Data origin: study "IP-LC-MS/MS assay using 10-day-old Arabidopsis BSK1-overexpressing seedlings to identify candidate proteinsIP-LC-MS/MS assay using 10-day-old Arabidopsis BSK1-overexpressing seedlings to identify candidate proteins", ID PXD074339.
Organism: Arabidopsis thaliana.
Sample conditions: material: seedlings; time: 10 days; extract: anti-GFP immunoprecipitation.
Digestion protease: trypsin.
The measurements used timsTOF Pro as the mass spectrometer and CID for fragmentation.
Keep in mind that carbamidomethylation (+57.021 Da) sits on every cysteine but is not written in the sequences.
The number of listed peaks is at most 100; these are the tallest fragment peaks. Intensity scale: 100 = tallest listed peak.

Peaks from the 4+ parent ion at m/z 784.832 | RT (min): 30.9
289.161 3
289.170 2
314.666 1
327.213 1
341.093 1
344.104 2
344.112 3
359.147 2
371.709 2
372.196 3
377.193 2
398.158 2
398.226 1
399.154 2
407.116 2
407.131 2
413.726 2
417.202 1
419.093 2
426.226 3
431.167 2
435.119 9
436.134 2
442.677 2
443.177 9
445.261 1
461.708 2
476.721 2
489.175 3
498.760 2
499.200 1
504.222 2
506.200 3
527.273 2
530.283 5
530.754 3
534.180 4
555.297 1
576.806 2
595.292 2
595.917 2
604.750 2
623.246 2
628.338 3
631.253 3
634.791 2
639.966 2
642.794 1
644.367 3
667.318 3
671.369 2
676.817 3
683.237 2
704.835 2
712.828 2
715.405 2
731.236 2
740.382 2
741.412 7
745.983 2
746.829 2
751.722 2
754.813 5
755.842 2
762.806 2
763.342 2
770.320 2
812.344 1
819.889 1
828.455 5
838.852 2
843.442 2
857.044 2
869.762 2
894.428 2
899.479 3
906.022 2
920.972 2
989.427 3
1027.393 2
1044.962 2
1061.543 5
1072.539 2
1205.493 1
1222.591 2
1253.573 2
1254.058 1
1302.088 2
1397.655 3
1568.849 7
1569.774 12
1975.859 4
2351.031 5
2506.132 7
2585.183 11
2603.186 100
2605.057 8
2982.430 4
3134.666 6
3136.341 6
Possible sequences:
#1 CNCVPPGTYGNYDKCQCYASLTTHGGR (probable, 90%)
Calculated monoisotopic mass: 3135.3055 Da | Bonds covered: 13 of 26 | Precursor neutral mass: 3135.299 Da
Ions assigned: [(289.16, "y3"), (314.67, "y6++"), (407.12, "a3"), (426.23, "y4"), (435.12, "b3"), (504.22, "y13+++"), (527.27, "y5"), (534.18, "b4"), (631.25, "b5"), (667.32, "y12-NH3++"), (741.41, "y7"), (746.83, "y13-H2O++"), (755.84, "y13++"), (819.89, "y14++"), (828.46, "y8"), (899.48, "y9"), (1222.59, "y11"), (1253.57, "y22++"), (1302.09, "y23++"), (2506.13, "y22"), (2585.18, "y23-H2O"), (2603.19, "y23"), (3136.34, "parent")]